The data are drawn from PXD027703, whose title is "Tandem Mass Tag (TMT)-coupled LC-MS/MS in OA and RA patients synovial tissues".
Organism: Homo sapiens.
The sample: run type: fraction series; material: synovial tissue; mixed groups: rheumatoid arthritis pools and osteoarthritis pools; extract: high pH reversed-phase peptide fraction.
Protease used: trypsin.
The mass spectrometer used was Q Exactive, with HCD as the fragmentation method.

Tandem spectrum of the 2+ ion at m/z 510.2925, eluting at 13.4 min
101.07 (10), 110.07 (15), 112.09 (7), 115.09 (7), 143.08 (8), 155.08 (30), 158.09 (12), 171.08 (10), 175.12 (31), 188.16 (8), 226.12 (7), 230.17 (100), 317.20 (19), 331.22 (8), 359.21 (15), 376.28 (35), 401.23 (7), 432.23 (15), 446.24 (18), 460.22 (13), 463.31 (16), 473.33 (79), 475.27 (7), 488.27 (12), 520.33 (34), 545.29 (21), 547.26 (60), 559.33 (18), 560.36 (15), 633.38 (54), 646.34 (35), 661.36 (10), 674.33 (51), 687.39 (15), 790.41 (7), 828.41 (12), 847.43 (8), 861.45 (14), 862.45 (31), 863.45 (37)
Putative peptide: [TMT6plex]-ESIQASR - very likely
Chemical formula: C39[13C]4H75N12[15N]O15 | Error: +9.2 ppm | Matched intensity: 27% | Bond coverage: 5 of 6 | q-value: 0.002
What each peak is:
  230.17 intact tag
  175.12 y1
  559.33 b3
  446.24 b2
  687.39 b4
  359.21 b1
  158.09 y1-NH3
  661.36 y6
  101.07 imm. Q
  331.22 a1
  112.09 imm. R-NH3